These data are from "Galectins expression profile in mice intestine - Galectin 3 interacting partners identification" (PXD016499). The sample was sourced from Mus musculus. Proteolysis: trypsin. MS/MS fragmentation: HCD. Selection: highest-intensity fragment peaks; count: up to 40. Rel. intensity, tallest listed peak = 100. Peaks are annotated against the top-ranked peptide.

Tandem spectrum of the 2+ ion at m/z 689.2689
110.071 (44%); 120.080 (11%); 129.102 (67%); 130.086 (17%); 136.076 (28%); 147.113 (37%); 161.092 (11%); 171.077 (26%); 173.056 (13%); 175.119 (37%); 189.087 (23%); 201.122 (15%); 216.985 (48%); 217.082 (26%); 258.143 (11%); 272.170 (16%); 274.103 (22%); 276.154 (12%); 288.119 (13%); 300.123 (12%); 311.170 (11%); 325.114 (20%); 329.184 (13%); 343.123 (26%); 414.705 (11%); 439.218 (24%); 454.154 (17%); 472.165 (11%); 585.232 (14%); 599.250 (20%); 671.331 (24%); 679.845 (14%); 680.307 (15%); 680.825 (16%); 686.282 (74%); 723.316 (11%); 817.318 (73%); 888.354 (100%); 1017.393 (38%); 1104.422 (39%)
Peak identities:
147.113,y1
276.154,y2
439.218,y3
599.250,y4
686.282,y5
817.318,y6
888.354,y7
1017.393,y8
1104.422,y9
173.056,b2
274.103,b3
129.102,y1-H2O
130.086,y1-NH3
258.143,y2-H2O
343.123,b4-H2O
472.165,b5-H2O
161.092,internal-TS-CO
171.077,internal-TS-H2O
189.087,internal-TS
217.082,internal-DT
288.119,internal-SEA
136.076,Imm-Y
Top candidate: GDTSEAMSC[+57.0215]YEK [99%]
Chemical formula: C54H84N14O24S2; Monoisotopic mass: 1376.5224 Da; Intensity explained: 67%; From protein: Interferon induced protein with tetratricopeptide repeats 1B like 2 (Ifit1bl2, Q3U687)